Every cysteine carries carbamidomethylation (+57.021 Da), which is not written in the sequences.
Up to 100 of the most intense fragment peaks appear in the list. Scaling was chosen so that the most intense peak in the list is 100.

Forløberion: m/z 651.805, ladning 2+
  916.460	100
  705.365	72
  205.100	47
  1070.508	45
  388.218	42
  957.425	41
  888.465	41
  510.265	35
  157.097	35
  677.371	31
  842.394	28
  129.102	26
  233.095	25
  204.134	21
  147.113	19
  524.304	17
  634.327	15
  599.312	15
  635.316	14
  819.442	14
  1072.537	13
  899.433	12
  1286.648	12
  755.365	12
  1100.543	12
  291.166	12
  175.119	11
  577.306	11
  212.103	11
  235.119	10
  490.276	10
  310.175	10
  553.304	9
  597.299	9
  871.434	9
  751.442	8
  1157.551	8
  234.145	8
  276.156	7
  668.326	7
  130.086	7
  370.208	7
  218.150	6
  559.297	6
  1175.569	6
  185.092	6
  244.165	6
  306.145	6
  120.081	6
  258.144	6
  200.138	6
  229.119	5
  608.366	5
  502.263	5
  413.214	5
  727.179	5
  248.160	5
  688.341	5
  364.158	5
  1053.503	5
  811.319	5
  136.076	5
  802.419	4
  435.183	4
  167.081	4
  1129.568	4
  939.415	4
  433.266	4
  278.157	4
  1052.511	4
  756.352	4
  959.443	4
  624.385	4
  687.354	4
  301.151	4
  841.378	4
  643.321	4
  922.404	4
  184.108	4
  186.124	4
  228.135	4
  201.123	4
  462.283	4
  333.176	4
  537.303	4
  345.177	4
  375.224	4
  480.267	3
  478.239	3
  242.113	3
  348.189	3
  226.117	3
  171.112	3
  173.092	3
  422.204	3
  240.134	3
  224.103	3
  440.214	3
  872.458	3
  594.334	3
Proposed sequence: TMLDSSASPHEK
Assignment confidence: 0.99
Mods: none
Elemental formula: C53H87N15O21S
Theoretical neutral mass: 1301.5922 Da
Backbone bonds with an ion: 10 of 11
Order taken from the database: T1-M2
Annotated peaks: 205.100 is a2; 1070.508 is y10; 957.425 is y9; 510.265 is y4; 842.394 is y8; 129.102 is y1-H2O; 233.095 is b2; 147.113 is y1; 755.365 is y7; 597.299 is y5; 276.156 is y2; 668.326 is y6; 130.086 is y1-NH3; 258.144 is y2-H2O; 413.214 is y3; 364.158 is internal PHE; 939.415 is y9-H2O; 1052.511 is y10-H2O

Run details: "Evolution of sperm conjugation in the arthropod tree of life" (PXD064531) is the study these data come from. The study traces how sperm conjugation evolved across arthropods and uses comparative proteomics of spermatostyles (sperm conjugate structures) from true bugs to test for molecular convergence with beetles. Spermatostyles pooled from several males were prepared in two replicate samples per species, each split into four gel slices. Enzymatic digestion was performed using trypsin. Instrument used: Orbitrap Fusion Lumos.